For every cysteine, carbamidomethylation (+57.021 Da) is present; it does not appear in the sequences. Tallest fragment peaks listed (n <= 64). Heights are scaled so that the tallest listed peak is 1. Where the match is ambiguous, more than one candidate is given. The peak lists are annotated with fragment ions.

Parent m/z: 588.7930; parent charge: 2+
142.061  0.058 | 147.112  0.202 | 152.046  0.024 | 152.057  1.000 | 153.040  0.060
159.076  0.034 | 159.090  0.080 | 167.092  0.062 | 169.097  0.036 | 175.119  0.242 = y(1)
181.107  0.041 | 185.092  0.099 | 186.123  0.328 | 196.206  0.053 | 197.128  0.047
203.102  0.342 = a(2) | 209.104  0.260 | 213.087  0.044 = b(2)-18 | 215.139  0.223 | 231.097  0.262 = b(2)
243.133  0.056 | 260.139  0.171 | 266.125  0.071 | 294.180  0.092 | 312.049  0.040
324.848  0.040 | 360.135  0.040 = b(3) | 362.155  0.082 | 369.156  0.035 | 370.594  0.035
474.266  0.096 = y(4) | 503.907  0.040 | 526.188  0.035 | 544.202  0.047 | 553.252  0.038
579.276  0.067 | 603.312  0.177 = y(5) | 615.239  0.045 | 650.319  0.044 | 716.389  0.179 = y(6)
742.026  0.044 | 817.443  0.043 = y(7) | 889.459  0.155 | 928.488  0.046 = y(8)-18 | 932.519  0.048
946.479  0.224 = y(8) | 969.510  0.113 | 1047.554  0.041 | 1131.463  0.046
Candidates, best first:
1. TEETLEALDR: 0.99
Chemical formula: C48H81N13O21; Intensity explained: 30%; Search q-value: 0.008; From protein: Small ribosomal subunit protein uS5m (mrps-5, Q93425); Species: Caenorhabditis elegans; Measured neutral mass: 1175.571 Da; Order taken from the database: T1-E2, A7-D9

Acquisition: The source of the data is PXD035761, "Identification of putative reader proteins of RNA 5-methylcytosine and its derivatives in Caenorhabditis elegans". The sample comes from Caenorhabditis elegans. Digestion enzyme: trypsin. What were the spectra measured on? Q Exactive. Where isotope peaks gave a fragment's charge, it was converted to its singly charged m/z.